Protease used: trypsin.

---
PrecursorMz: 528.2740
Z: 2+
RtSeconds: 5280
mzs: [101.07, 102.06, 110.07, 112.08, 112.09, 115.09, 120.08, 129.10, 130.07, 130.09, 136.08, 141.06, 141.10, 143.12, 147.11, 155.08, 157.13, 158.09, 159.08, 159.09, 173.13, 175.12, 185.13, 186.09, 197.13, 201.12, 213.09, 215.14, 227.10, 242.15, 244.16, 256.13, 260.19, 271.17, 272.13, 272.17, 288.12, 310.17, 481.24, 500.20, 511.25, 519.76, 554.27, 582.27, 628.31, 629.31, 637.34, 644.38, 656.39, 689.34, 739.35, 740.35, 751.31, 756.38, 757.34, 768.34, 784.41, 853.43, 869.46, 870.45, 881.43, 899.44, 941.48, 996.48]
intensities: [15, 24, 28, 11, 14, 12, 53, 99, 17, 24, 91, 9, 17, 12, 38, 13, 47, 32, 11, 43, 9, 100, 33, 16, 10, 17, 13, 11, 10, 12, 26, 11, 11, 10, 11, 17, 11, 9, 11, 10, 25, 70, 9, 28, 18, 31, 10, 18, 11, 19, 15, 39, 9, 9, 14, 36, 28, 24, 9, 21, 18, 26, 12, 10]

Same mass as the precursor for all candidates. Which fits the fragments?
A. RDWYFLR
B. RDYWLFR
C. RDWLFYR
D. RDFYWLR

Option D, RDFYWLR. Counting the matched b and y ions gives 6 for A, 5 for B, 5 for C and 8 for D.

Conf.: 99%
Assigned peaks: 112.09 -> Imm-R-NH3 | 120.08 -> Imm-F | 136.08 -> Imm-Y | 158.09 -> y1-NH3 | 159.09 -> Imm-W | 175.12 -> y1 | 271.17 -> y2-NH3 | 272.13 -> b2 | 519.76 -> p-NH3++ | 554.27 -> a4 | 582.27 -> b4 | 637.34 -> y4 | 740.35 -> a5 | 751.31 -> b5-NH3 | 768.34 -> b5 | 784.41 -> y5 | 853.43 -> a6 | 881.43 -> b6 | 899.44 -> y6